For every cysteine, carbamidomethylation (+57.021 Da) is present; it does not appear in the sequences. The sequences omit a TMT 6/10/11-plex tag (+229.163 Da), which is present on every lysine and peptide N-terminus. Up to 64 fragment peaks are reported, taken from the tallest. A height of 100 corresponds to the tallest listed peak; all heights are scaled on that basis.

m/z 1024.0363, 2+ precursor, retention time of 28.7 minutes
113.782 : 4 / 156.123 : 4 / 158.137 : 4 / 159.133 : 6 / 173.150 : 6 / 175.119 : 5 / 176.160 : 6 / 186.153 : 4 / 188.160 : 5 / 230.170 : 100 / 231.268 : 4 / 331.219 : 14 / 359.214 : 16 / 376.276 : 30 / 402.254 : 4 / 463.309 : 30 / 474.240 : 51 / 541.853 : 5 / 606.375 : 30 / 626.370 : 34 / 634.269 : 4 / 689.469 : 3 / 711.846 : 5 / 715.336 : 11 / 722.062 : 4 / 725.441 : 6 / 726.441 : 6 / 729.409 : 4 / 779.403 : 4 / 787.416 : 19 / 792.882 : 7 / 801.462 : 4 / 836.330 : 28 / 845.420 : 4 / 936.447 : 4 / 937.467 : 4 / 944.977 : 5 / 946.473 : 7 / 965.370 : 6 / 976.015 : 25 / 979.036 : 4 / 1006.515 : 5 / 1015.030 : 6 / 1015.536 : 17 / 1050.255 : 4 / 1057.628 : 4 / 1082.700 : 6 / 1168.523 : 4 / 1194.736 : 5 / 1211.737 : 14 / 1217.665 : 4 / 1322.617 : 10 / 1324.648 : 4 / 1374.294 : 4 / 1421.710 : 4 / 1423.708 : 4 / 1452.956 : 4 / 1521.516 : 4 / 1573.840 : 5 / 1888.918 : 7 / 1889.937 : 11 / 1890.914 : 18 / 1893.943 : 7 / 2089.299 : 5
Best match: EDCSDEKVYSK
Match confidence: 99%
Next best: none found
Modified residues: only the fixed ones | Mass error: +1.6 ppm | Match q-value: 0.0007 | Protein: Protein-arginine deiminase type-2 (Padi2, Q08642) | Neutral mass: 2046.058 Da
Peaks accounted for:
113.782 : 4 = ? / 156.123 : 4 = ? / 158.137 : 4 = ? / 159.133 : 6 = ? / 173.150 : 6 = ? / 175.119 : 5 = ? / 176.160 : 6 = ? / 186.153 : 4 = ? / 188.160 : 5 = ? / 230.170 : 100 = whole tag / 231.268 : 4 = ? / 331.219 : 14 = a1 / 359.214 : 16 = b1 / 376.276 : 30 = y1 / 402.254 : 4 = ? / 463.309 : 30 = y2 / 474.240 : 51 = b2 / 541.853 : 5 = y5++ / 606.375 : 30 = y6++ / 626.370 : 34 = y3 / 634.269 : 4 = b3 / 689.469 : 3 = ? / 711.846 : 5 = ? / 715.336 : 11 = ? / 722.062 : 4 = ? / 725.441 : 6 = y4 / 726.441 : 6 = ? / 729.409 : 4 = ? / 779.403 : 4 = ? / 787.416 : 19 = y9++ / 792.882 : 7 = b9++ / 801.462 : 4 = ? / 836.330 : 28 = b5 / 845.420 : 4 = ? / 936.447 : 4 = ? / 937.467 : 4 = ? / 944.977 : 5 = ? / 946.473 : 7 = ? / 965.370 : 6 = b6 / 976.015 : 25 = ? / 979.036 : 4 = ? / 1006.515 : 5 = ? / 1015.030 : 6 = precursor-H2O++ / 1015.536 : 17 = precursor-NH3++ / 1050.255 : 4 = ? / 1057.628 : 4 = ? / 1082.700 : 6 = y5 / 1168.523 : 4 = ? / 1194.736 : 5 = ? / 1211.737 : 14 = y6 / 1217.665 : 4 = ? / 1322.617 : 10 = b7 / 1324.648 : 4 = ? / 1374.294 : 4 = ? / 1421.710 : 4 = b8 / 1423.708 : 4 = ? / 1452.956 : 4 = ? / 1521.516 : 4 = ? / 1573.840 : 5 = y9 / 1888.918 : 7 = ? / 1889.937 : 11 = ? / 1890.914 : 18 = ? / 1893.943 : 7 = ? / 2089.299 : 5 = ?

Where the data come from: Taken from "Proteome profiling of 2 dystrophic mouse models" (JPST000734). Organism: Mus musculus. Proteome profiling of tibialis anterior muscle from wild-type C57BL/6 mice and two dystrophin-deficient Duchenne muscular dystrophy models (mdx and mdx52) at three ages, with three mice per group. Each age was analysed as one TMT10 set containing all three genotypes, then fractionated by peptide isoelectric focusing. Sample conditions: strain: C57BL/6 background; material: tibialis anterior muscle; health: mixed: healthy and Duchenne muscular dystrophy models; time: 16 weeks of age; multiplexed genotypes: wild type, mdx, mdx52 (3 mice each); fraction: IEF fraction 35. Digestion enzyme: trypsin. Run on Q Exactive, fragmented with HCD.